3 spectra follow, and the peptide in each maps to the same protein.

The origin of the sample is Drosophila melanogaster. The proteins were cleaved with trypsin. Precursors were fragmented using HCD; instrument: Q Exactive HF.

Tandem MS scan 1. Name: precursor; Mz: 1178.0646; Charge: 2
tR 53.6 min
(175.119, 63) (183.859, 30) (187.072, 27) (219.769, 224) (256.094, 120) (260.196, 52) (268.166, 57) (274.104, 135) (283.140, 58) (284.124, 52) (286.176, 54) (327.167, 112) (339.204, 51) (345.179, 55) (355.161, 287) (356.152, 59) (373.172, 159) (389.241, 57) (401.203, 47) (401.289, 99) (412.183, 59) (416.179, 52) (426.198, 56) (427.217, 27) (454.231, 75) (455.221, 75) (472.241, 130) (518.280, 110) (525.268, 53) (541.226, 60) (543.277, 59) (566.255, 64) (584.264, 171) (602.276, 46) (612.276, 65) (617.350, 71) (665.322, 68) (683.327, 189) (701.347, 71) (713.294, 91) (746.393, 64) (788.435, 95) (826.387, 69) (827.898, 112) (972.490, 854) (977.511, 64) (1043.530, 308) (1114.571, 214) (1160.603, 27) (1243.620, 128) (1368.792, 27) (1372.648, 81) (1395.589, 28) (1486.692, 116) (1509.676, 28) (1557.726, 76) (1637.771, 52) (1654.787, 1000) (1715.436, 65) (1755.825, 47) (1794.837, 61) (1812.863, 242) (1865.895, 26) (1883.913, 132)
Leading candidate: ADSVVAGTPANEEAAPEEVEEIK (prob. 99%)
Annotation: y15 = 1654.79, y8 = 972.49, y9 = 1043.53, b4-H2O = 355.16, y17 = 1812.86, y10 = 1114.57, b8-H2O = 683.33, b4 = 373.17, b3 = 274.10, y18 = 1883.91, b5 = 472.24, y11 = 1243.62, b3-H2O = 256.09, y13 = 1486.69, y15^2 = 827.90, internal AGTP = 327.17, y4 = 518.28, y12 = 1372.65, y14 = 1557.73, b5-H2O = 454.23, y5 = 617.35, b8 = 701.35, y6 = 746.39, y17-H2O = 1794.84, internal PANEE = 541.23, internal PANE = 412.18, b6 = 543.28, internal PAN = 283.14, internal SVV-H2O = 268.17, y3 = 389.24, a4 = 345.18, internal SVV = 286.18, b6-H2O = 525.27, y2 = 260.20, y15-NH3 = 1637.77, y16 = 1755.83, internal DSVV = 401.20, b2 = 187.07, y18-H2O = 1865.90

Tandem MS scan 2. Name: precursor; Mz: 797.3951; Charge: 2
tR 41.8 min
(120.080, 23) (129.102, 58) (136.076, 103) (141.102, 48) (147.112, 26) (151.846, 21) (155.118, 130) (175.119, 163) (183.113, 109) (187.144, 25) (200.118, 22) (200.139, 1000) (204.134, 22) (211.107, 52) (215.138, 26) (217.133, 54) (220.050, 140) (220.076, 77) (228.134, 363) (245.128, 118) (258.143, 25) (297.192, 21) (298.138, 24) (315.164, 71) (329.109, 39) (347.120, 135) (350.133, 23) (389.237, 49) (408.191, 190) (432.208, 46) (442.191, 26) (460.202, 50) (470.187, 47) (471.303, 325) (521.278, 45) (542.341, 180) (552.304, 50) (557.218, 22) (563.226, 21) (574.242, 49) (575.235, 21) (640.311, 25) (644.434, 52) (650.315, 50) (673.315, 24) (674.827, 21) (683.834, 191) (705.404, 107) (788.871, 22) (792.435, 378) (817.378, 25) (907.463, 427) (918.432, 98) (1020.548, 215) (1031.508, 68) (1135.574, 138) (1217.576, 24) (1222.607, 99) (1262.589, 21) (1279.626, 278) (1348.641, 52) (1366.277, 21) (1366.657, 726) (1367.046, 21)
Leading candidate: NISGSDIDSYAPAKR (prob. 99%)
Annotation: a2 = 200.14, y13 = 1366.66, y8 = 907.46, y7 = 792.44, b2 = 228.13, y4 = 471.30, y12 = 1279.63, y9 = 1020.55, y13^2 = 683.83, y5 = 542.34, y1 = 175.12, y10 = 1135.57, internal SGSD = 347.12, y6 = 705.40, Imm-Y = 136.08, y11 = 1222.61, b3 = 315.16, y13-H2O = 1348.64, b2-NH3 = 211.11, b6 = 574.24, b5-NH3 = 442.19, internal ISG = 258.14, y12^2 = 640.31, b3-NH3 = 298.14, b6-NH3 = 557.22, y12-NH3 = 1262.59, y13-H2O^2 = 674.83, internal PAK = 297.19

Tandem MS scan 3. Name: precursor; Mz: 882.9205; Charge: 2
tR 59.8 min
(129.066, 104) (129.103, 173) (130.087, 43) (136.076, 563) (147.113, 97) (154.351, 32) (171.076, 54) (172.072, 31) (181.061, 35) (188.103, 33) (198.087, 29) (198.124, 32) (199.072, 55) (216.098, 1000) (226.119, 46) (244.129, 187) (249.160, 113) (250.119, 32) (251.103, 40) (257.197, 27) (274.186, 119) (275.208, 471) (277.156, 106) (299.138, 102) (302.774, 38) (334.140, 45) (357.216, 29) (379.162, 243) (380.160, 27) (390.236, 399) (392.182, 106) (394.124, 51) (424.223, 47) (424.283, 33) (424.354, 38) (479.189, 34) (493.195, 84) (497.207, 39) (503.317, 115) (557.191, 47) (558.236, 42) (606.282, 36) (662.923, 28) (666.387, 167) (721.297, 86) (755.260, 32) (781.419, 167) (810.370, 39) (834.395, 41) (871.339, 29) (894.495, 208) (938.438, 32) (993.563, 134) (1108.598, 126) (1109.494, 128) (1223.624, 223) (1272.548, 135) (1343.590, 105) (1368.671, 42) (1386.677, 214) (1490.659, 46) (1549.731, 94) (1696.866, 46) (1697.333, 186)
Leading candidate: TNYYDDVIDYIDKK (prob. 99%)
Annotation: b2 = 216.10, Imm-Y = 136.08, y2 = 275.21, y3 = 390.24, b3 = 379.16, y10 = 1223.62, y11 = 1386.68, y7 = 894.50, internal DK = 244.13, y1-H2O = 129.10, y5 = 666.39, y6 = 781.42, y8 = 993.56, y9 = 1108.60, y4 = 503.32, internal IDY = 392.18, y1 = 147.11, y12 = 1549.73, internal YDDV = 493.20, b2-NH3 = 199.07, internal YDD = 394.12, internal YYDD = 557.19, b12 = 1490.66, y1-NH3 = 130.09, y11-H2O = 1368.67, a2 = 188.10, b6-NH3 = 755.26, b7 = 871.34, internal IDK = 357.22, b2-H2O = 198.09, y2-H2O = 257.20
Likely interfering peptide: YLFAYGNQEYEDVR (2+), giving y2 = 274.19, b2 = 277.16, b3 = 424.22, y6 = 810.37, y9 = 1109.49, y10 = 1272.55, y11 = 1343.59

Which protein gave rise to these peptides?
Flightin (fln, P35554).

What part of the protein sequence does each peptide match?
ADSVVAGTPANEEAAPEEVEEIK (42-64), TNYYDDVIDYIDKK (101-114), NISGSDIDSYAPAKR (137-151).

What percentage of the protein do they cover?
Covered: 52 of 182 residues = 29%.